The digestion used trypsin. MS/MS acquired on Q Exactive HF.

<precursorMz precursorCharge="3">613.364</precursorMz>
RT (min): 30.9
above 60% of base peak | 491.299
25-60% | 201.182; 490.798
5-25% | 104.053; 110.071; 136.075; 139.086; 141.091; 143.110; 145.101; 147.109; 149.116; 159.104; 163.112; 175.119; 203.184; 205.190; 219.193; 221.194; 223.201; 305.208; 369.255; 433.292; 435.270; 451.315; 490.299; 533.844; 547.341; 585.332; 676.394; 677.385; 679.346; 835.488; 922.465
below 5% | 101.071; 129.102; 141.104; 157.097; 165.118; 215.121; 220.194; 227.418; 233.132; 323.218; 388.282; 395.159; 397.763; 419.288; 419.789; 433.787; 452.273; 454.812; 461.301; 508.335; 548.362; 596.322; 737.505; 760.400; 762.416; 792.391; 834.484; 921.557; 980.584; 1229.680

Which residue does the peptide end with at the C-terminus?
Lysine, i.e. K.

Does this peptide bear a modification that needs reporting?
Yes, it has an iTRAQ 8-plex tag on the N-terminus, an iTRAQ 8-plex tag on K1 and an iTRAQ 8-plex tag on K8.

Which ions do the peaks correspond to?
451.315 (y1+), 737.505 (b1+), 369.255 (b1++), 397.763 (b2++), 433.292 (b3++), 980.584 (b4+), 490.798 (b4++), 547.341 (b5++), 104.053 (imm M), 136.075 (imm Y), 305.208 (tag ion)

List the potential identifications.
[iTRAQ8plex]-K[iTRAQ8plex]GADIMYK[iTRAQ8plex] [0.90]

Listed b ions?
b1, b2, b3, b4 and b5.

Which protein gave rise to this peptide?
ADP/ATP translocase (SLC25A6, A0A452EB34), residues 245 to 252.

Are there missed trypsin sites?
1 missed, following K1.